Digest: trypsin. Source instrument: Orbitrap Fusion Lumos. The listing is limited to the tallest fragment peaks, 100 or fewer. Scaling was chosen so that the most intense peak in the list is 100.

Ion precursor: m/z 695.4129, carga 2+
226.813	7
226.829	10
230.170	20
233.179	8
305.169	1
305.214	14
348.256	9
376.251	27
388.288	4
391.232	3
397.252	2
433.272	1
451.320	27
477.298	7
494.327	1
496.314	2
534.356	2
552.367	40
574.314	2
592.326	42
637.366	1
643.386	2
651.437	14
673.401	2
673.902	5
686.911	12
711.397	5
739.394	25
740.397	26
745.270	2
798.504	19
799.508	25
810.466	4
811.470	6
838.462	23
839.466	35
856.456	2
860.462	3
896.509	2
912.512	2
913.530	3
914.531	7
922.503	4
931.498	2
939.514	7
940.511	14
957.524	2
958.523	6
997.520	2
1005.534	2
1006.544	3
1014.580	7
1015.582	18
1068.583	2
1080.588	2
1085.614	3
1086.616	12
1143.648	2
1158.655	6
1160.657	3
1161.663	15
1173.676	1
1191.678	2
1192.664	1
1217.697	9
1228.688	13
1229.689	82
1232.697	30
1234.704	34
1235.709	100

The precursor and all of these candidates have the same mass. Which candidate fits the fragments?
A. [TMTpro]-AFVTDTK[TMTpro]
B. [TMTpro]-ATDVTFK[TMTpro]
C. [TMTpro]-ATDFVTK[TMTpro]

C, that is, [TMTpro]-ATDFVTK[TMTpro].

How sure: confident, 99%
Peak assignments: 451.320 y1, 552.367 y2, 651.437 y3, 798.504 y4, 913.530 y5, 1014.580 y6, 376.251 b1, 477.298 b2, 592.326 b3, 739.394 b4, 838.462 b5, 939.514 b6, 534.356 y2-H2O, 896.509 y5-NH3, 574.314 b3-H2O, 348.256 a1, 711.397 a4, 810.466 a5, 305.214 whole tag